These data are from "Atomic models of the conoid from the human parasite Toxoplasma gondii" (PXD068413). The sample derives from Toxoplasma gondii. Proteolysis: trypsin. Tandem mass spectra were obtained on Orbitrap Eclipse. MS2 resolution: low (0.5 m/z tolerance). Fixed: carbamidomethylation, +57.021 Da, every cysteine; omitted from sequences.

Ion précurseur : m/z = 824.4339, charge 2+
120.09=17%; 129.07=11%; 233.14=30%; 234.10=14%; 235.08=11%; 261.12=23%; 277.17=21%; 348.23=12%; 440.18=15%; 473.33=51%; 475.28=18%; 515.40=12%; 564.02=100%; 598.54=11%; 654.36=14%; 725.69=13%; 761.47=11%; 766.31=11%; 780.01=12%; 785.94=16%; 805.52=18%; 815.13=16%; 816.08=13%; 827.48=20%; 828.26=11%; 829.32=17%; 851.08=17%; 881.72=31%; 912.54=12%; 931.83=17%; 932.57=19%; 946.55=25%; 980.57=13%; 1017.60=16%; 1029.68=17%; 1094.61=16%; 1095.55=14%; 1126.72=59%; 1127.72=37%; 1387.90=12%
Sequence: FLSSSPPSSVSVPAGTK (prob. 90%)
Modified residues: none
Calculated monoisotopic mass: 1646.8516 Da
Error: +1.0 ppm
Matched intensity: 50%
Residues the ladder does not order: F1-L2, S8-V12, P13-K17
Fragment assignments:
- y1-18, 129.07
- a2, 233.14
- b2, 261.12
- b3, 348.23
- y5, 473.33
- y11(2+), 515.40
- y12(2+), 564.02
- y13-18(2+), 598.54
- y9-18, 827.48
- y10, 932.57
- y11, 1029.68
- y12, 1126.72
- y12 iso1, 1127.72
- y15, 1387.90